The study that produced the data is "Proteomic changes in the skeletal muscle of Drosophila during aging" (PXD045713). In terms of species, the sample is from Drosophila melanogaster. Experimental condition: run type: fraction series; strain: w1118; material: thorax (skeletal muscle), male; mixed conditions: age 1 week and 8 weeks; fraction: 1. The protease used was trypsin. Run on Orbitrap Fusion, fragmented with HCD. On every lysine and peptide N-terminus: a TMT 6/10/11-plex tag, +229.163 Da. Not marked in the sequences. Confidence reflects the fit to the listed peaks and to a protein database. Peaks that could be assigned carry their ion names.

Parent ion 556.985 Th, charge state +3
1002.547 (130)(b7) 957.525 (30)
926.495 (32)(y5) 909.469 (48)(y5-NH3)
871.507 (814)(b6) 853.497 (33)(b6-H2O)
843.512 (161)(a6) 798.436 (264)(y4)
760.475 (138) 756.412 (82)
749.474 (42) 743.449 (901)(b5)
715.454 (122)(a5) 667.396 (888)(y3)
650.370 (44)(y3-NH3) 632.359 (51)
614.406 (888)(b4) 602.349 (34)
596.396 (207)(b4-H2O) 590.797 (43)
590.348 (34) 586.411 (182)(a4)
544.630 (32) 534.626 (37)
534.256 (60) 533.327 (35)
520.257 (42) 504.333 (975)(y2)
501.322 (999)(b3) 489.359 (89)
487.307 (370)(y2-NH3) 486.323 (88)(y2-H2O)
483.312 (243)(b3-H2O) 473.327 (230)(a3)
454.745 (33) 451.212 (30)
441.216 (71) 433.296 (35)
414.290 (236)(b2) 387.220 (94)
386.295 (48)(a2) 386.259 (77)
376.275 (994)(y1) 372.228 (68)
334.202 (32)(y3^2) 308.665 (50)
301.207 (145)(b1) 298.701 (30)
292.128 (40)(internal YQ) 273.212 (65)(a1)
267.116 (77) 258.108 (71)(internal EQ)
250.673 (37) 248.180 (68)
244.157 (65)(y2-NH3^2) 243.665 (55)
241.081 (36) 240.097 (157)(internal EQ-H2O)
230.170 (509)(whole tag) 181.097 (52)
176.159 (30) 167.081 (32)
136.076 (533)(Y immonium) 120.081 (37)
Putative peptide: ALSIEQMYQK [0.99]
PTMs: only the fixed ones; Chemical formula: C69[13C]8H127N15[15N]2O21S; Monoisotopic mass: 1667.9322 Da; Intensity explained: 86%; Bond coverage: 9 of 9; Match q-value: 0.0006; Source protein: DNA topoisomerase 2 (Top2, P15348); Position in protein: 7-16; Species: Drosophila melanogaster; Neutral mass: 1667.933 Da; Residues the ladder does not order: none